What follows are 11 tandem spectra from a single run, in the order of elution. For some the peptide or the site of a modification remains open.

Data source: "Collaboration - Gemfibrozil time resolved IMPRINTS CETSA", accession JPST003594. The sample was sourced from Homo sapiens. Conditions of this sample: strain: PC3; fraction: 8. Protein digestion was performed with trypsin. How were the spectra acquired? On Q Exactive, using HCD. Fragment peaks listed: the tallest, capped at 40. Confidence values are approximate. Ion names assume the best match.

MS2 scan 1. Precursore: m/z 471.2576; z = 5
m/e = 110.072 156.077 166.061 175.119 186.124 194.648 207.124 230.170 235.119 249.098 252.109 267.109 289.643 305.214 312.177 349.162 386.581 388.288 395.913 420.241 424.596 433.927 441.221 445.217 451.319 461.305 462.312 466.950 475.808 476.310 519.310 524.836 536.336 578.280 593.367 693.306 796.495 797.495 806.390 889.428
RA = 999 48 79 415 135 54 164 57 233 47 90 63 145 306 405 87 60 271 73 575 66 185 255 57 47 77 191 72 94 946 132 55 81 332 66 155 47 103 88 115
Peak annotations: 175.119 [y1], 312.177 [y2], 441.221 [y3], 578.280 [y4], 289.643 [y4(2+)], 693.306 [y5], 806.390 [y6], 420.241 [b1], 519.310 [b2], 476.310 [b3(2+)], 524.836 [b4(2+)], 593.367 [b5(2+)], 395.913 [b5(3+)], 433.927 [b6(3+)], 466.950 [b7(3+)], 889.428 [y7-CH4SO], 207.124 [int(PH-CO)], 235.119 [int(PH)], 249.098 [int(HE-H2O)], 252.109 [int(HN)], 267.109 [int(HE)], 349.162 [int(PHN)], 110.072 [immonium H], 305.214 [whole tag]
Best match: [TMTpro]-DVK[TMTpro]PHNVM[Oxidation]IDHEHR as its M+1 isotope [99%]
Mods: a TMTpro tag on the N-terminus, a TMTpro tag on K3 and oxidation on M8 | Share of listed intensity explained: 80% | Bonds covered: 13 of 13

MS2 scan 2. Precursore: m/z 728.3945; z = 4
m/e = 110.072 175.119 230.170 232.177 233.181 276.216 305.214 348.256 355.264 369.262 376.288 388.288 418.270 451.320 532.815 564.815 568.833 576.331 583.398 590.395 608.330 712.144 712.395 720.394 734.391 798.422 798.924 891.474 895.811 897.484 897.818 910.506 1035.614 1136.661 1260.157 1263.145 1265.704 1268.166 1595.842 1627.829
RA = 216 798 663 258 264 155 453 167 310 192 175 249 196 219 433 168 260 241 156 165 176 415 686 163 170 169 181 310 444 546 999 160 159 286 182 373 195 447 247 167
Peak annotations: 175.119 [y1], 418.270 [y4(2+)], 1035.614 [y6], 1136.661 [y7], 568.833 [y7(2+)], 1265.704 [y8], 1595.842 [y11], 798.422 [y11(2+)], 891.474 [y13(2+)], 369.262 [b1(2+)], 564.815 [b4(2+)], 608.330 [b5(2+)], 590.395 [y2-NH3], 1627.829 [b9-NH3], 712.144 [prec-CH4SO(4+)], 305.214 [whole tag], 712.395 [prec-CH4SO(4+) iso1], 798.924 [y11(2+) iso1]
Best match: [TMTpro]-K[TMTpro]M[Oxidation]EDSVGC[Carbamidomethyl]LETAEEVK[TMTpro]R as its M+1 isotope [99%]
Mods: a TMTpro tag on the N-terminus, a TMTpro tag on K1, oxidation on M2, carbamidomethylation on C8 and a TMTpro tag on K16 | Share of listed intensity explained: 43% | Bonds covered: 9 of 16

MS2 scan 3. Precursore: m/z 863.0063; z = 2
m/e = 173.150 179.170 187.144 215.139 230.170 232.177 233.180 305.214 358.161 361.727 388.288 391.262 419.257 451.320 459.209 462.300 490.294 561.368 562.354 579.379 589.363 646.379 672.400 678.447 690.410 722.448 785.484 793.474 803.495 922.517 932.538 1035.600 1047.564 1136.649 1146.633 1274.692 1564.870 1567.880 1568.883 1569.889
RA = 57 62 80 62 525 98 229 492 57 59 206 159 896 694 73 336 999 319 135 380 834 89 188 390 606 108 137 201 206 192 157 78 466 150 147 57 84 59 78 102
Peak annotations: 451.320 [y1], 579.379 [y2], 678.447 [y3], 793.474 [y4], 922.517 [y5], 1035.600 [y6], 1136.649 [y7], 419.257 [b1], 490.294 [b2], 589.363 [b3], 690.410 [b4], 803.495 [b5], 932.538 [b6], 1047.564 [b7], 1146.633 [b8], 1274.692 [b9], 562.354 [y2-NH3], 672.400 [b4-H2O], 785.484 [b5-H2O], 391.262 [a1], 462.300 [a2], 561.368 [a3], 187.144 [int(TI-CO)], 215.139 [int(TI)], 358.161 [int(IED)], 459.209 [int(TIED)], 305.214 [whole tag]
Best match: [TMTpro]-NAVTIEDVQK[TMTpro] [99%]
Mods: a TMTpro tag on the N-terminus and a TMTpro tag on K10 | Share of listed intensity explained: 83% | Bonds covered: 9 of 9

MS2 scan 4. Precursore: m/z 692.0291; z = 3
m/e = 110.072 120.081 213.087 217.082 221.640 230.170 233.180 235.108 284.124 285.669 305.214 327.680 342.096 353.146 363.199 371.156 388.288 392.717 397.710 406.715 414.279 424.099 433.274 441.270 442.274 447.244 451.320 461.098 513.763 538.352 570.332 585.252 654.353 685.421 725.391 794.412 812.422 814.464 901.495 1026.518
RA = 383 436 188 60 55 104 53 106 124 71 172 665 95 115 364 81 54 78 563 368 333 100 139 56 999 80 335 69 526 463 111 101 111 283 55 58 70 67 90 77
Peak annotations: 451.320 [y1], 538.352 [y2], 685.421 [y3], 814.464 [y4], 901.495 [y5], 442.274 [b1], 221.640 [b1(2+)], 654.353 [b3], 327.680 [b3(2+)], 725.391 [b4], 363.199 [b4(2+)], 812.422 [b5], 406.715 [b5(2+)], 1026.518 [b7], 513.763 [b7(2+)], 794.412 [b5-H2O], 397.710 [b5-H2O(2+)], 447.244 [b6-H2O(2+)], 414.279 [a1], 213.087 [int(PD)], 217.082 [int(SE)], 235.108 [int(FS)], 284.124 [int(PDA)], 371.156 [int(PDAS)], 585.252 [int(PDASVN[Deamidated])], 110.072 [immonium H], 120.081 [immonium F], 305.214 [whole tag]
Best match: [TMTpro]-HPDASVN[Deamidated]FSEFSK[TMTpro] [98%]
Mods: a TMTpro tag on the N-terminus, deamidation on N7 and a TMTpro tag on K13 | Share of listed intensity explained: 87% | Bonds covered: 10 of 12

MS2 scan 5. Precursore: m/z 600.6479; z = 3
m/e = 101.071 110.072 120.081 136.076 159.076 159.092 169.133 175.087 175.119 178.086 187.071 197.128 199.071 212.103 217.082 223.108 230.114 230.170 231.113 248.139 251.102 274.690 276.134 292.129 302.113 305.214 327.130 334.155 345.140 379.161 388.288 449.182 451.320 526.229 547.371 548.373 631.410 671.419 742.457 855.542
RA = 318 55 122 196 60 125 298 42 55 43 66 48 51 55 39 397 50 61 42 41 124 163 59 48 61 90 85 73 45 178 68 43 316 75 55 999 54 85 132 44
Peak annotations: 451.320 [y1], 548.373 [y2], 274.690 [y2(2+)], 251.102 [b2], 379.161 [b3], 526.229 [b4], 223.108 [a2], 169.133 [int(PV-CO)], 197.128 [int(PV)], 199.071 [int(DT-H2O)], 212.103 [int(TQ-H2O)], 217.082 [int(DT)], 230.114 [int(TQ)], 248.139 [int(QF-CO)], 276.134 [int(QF)], 292.129 [int(YQ)], 302.113 [int(WD)], 327.130 [int(DTQ-H2O)], 334.155 [int(FW)], 345.140 [int(DTQ)], 449.182 [int(FWD)], 101.071 [immonium Q], 120.081 [immonium F], 136.076 [immonium Y], 159.092 [immonium W], 305.214 [whole tag]
Best match: SYQFWDTQPVPK[TMTpro] [70%]

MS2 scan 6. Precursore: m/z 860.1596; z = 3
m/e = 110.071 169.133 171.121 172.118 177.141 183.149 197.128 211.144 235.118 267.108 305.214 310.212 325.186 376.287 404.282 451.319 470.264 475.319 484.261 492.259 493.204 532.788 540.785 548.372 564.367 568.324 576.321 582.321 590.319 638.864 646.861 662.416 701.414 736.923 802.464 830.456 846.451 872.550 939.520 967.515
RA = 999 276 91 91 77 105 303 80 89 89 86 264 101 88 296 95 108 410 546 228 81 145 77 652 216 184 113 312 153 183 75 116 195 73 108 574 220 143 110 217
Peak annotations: 451.319 [y1], 548.372 [y2], 662.416 [y3], 872.550 [y5], 404.282 [b1], 475.319 [b2], 701.414 [b4], 830.456 [b5], 967.515 [b6], 484.261 [b6(2+)], 540.785 [b7(2+)], 590.319 [b8(2+)], 646.861 [b9(2+)], 376.287 [a1], 802.464 [a5], 939.520 [a6], 183.149 [int(PL-CO)], 211.144 [int(PL)], 267.108 [int(EH)], 325.186 [int(PLN)], 493.204 [int(PEEH)], 110.071 [immonium H], 305.214 [whole tag]
Best match: [TMTpro]-VAPEEHP[Oxidation]VLLTEAPLNPK[TMTpro] [60%]

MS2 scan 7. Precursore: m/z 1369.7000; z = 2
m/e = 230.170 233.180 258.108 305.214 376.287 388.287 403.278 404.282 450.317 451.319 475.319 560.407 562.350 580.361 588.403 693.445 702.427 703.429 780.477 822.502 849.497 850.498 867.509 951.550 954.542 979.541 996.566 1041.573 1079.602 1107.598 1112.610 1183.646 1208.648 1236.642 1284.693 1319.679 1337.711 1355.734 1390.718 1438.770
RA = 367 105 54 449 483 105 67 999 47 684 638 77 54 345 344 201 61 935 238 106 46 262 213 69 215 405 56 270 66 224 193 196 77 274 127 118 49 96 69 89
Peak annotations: 451.319 [y1], 580.361 [y2], 693.445 [y3], 780.477 [y4], 867.509 [y5], 954.542 [y6], 1041.573 [y7], 1112.610 [y8], 1183.646 [y9], 1284.693 [y10], 1355.734 [y11], 404.282 [b1], 475.319 [b2], 588.403 [b3], 703.429 [b4], 850.498 [b5], 979.541 [b6], 1107.598 [b7], 1236.642 [b8], 562.350 [y2-H2O], 849.497 [y5-H2O], 1337.711 [y11-H2O], 1438.770 [y12-CH4SO], 1319.679 [b9-CH4SO], 1390.718 [b10-CH4SO], 376.287 [a1], 560.407 [a3], 822.502 [a5], 951.550 [a6], 1079.602 [a7], 1208.648 [a8], 258.108 [int(EQ)], 305.214 [whole tag]
Best match: [TMTpro]-VALDFEQEM[Oxidation]ATAASSSSLEK[TMTpro] [99%]
Mods: a TMTpro tag on the N-terminus, oxidation on M9 and a TMTpro tag on K20 | Share of listed intensity explained: 91% | Bonds covered: 19 of 19

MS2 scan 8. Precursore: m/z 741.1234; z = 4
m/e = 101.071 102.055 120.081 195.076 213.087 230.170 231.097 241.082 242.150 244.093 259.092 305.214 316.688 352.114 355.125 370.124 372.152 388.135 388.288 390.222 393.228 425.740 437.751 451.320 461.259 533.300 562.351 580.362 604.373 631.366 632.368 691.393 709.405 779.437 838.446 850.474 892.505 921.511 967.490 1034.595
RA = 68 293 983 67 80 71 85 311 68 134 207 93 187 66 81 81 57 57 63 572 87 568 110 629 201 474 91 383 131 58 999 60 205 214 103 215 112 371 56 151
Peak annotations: 451.320 [y1], 580.362 [y2], 709.405 [y3], 838.446 [y4], 967.490 [y5], 533.300 [b3], 632.368 [b4], 779.437 [b5], 850.474 [b6], 921.511 [b7], 1034.595 [b8], 562.351 [y2-H2O], 691.393 [y3-H2O], 604.373 [a4], 231.097 [int(EE-CO)], 241.082 [int(EE-H2O)], 242.150 [int(IQ)], 244.093 [int(QD)], 259.092 [int(EE)], 370.124 [int(EEE-H2O)], 372.152 [int(QDQ)], 388.135 [int(EEE)], 101.071 [immonium Q], 102.055 [immonium E], 120.081 [immonium F], 305.214 [whole tag]
Best match: [TMTpro]-GGNVFAALIQDQSEEEEEEEK[TMTpro] as its M+2 isotope [99%]
Mods: a TMTpro tag on the N-terminus and a TMTpro tag on K21 | Share of listed intensity explained: 74% | Bonds covered: 11 of 20

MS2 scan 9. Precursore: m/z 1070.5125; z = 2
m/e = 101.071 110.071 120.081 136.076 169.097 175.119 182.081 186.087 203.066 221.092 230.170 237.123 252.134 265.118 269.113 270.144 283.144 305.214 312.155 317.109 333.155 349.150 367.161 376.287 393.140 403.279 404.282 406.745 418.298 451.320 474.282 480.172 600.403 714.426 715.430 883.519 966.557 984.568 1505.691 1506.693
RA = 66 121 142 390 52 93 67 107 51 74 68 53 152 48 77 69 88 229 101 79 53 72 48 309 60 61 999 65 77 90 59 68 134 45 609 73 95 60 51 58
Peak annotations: 182.081 [y1], 269.113 [y2], 404.282 [b1], 600.403 [b3], 715.430 [b4], 883.519 [b6], 984.568 [b7], 480.172 [y5-H2O], 966.557 [b7-H2O], 376.287 [a1], 169.097 [int(PA)], 186.087 [int(GQ)], 203.066 [int(DS)], 221.092 [int(YG)], 237.123 [int(TY-CO)], 252.134 [int(PAT-H2O)], 265.118 [int(TY)], 270.144 [int(PAT)], 312.155 [int(PVD)], 317.109 [int(GGDS)], 333.155 [int(GQF)], 349.150 [int(YGQ)], 393.140 [int(YGGD)], 101.071 [immonium Q], 120.081 [immonium F], 136.076 [immonium Y], 305.214 [whole tag]
Best match: [TMTpro]-VPVDPATYGQFYGGDSY [90%]
Mods: a TMTpro tag on the N-terminus | Share of listed intensity explained: 82% | Bonds covered: 7 of 16

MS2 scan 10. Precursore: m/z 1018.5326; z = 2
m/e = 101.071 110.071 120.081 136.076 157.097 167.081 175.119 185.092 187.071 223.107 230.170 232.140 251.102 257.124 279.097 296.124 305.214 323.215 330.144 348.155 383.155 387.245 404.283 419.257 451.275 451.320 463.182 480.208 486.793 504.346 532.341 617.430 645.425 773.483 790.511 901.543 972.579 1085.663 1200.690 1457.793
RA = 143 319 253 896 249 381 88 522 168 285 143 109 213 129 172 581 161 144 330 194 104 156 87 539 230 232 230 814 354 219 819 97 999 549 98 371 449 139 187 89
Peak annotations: 296.124 [y2], 383.155 [y3], 480.208 [y4], 419.257 [b1], 532.341 [b2], 645.425 [b3], 773.483 [b4], 901.543 [b5], 972.579 [b6], 1085.663 [b7], 1200.690 [b8], 1457.793 [b11], 279.097 [y2-NH3], 463.182 [y4-NH3], 504.346 [a2], 617.430 [a3], 157.097 [int(PS-CO)], 167.081 [int(PS-H2O)], 185.092 [int(PS)], 187.071 [int(DA)], 223.107 [int(SY-CO)], 251.102 [int(SY)], 257.124 [int(QQ)], 330.144 [int(PSY-H2O)], 348.155 [int(PSY)], 101.071 [immonium Q], 136.076 [immonium Y], 305.214 [whole tag]
Best match: [TMTpro]-NIIQQAIDAGEVPSYN [99%]
Mods: a TMTpro tag on the N-terminus | Share of listed intensity explained: 82% | Bonds covered: 12 of 15

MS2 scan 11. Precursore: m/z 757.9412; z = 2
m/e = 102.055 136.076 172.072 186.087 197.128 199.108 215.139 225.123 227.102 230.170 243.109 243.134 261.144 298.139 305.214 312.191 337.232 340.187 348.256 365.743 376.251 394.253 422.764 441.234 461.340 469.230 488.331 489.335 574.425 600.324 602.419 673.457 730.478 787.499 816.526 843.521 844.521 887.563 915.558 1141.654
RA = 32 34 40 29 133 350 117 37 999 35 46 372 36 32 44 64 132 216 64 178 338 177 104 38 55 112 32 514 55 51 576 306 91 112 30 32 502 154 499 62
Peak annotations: 261.144 [y2], 600.324 [y5], 376.251 [b1], 489.335 [b2], 602.419 [b3], 673.457 [b4], 730.478 [b5], 787.499 [b6], 844.521 [b7], 915.558 [b8], 1141.654 [b10], 243.134 [y2-H2O], 348.256 [a1], 461.340 [a2], 574.425 [a3], 816.526 [a7], 887.563 [a8], 172.072 [int(GGG)], 186.087 [int(AGG)], 199.108 [int(PE-CO)], 227.102 [int(PE)], 243.109 [int(AGGG)], 298.139 [int(APE)], 340.187 [int(PEI)], 469.230 [int(PEIE)], 102.055 [immonium E], 305.214 [whole tag]
Best match: [TMTpro]-ALIAGGGAPEIEL [99%]
Mods: a TMTpro tag on the N-terminus | Share of listed intensity explained: 84% | Bonds covered: 10 of 12